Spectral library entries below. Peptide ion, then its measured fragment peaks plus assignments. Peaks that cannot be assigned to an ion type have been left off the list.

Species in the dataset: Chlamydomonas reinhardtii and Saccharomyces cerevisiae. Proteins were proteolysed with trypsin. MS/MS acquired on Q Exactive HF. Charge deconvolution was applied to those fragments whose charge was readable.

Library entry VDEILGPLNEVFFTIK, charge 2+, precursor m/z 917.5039
129.102	5	y1-H2O+
147.113	10	y1+
183.149	6	internal PL-CO
187.108	8	a2+
197.129	8	internal TI-H2O
199.181	5	internal IL-CO
211.144	4	internal PL
215.103	43	b2+
215.138	9	internal TI
227.176	6	internal IL
243.134	9	internal EI
245.077	25	internal DE
260.197	7	y2+
316.153	6	a3+
325.187	4	internal PLN
343.161	4	internal NEV
344.145	95	b3+
358.161	38	internal DEI
361.244	7	y3+
429.234	18	a4+
454.230	11	internal PLNE
457.230	30	b4+
471.246	12	internal DEIL
508.315	12	y4+
553.298	8	internal PLNEV
655.382	30	y5+
754.455	11	y6+
883.493	7	y7+
997.535	19	y8+
1207.673	60	y10+
1247.672	5	y11-NH3+
1264.693	100	y11+
1377.778	39	y12+
Probability correct: 0.99